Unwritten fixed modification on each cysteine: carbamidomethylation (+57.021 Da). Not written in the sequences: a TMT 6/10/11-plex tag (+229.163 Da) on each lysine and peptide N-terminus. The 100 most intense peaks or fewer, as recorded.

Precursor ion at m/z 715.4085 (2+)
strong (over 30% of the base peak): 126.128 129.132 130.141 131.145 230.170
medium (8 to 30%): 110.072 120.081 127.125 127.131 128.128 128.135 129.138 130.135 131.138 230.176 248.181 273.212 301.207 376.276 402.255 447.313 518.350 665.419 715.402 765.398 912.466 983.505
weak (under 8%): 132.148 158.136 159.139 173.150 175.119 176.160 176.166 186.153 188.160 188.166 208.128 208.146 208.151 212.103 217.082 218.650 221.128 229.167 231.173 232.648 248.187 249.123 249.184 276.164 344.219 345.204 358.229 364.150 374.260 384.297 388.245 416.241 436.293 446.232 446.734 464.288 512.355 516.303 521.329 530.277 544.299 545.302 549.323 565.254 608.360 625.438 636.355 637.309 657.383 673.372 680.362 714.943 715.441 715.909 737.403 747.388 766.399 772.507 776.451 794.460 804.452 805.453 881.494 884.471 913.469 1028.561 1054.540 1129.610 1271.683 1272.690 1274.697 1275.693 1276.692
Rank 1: ATFSEFAAK (0.99)
Formula: C61[13C]8H106N12[15N]2O18 | Calculated mass: 1428.8019 Da | Precursor error: +0.4 ppm | Explained intensity: 78% | Protein's organism: Homo sapiens | Residues whose order the peaks leave open: none
Peak labels: 120.081 (imm(F)), 126.128 (reporter ion), 127.125 (reporter ion), 127.131 (reporter ion), 128.128 (reporter ion), 128.135 (reporter ion), 129.132 (reporter ion), 129.138 (reporter ion), 130.135 (reporter ion), 130.141 (reporter ion), 131.138 (reporter ion), 131.145 (reporter ion), 132.148 (reporter ion isotope), 230.170 (cleaved tag), 231.173 (cleaved tag isotope), 273.212 (a1), 301.207 (b1), 364.150 (internal-FSE), 374.260 (a2), 376.276 (y1), 402.255 (b2), 447.313 (y2), 518.350 (y3), 521.329 (a3), 549.323 (b3), 608.360 (a4), 636.355 (b4), 665.419 (y4), 737.403 (a5), 747.388 (b5-18), 765.398 (b5), 766.399 (b5 isotope), 776.451 (y5-18), 794.460 (y5), 881.494 (y6), 884.471 (a6), 912.466 (b6), 913.469 (b6 isotope), 983.505 (b7), 1028.561 (y7), 1054.540 (b8), 1129.610 (y8)

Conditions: The sample under study is from Homo sapiens. Experimental condition: run type: fraction series; material: cells; fraction: 6. The protease here was trypsin. Data were collected with HCD fragmentation on Q Exactive HF.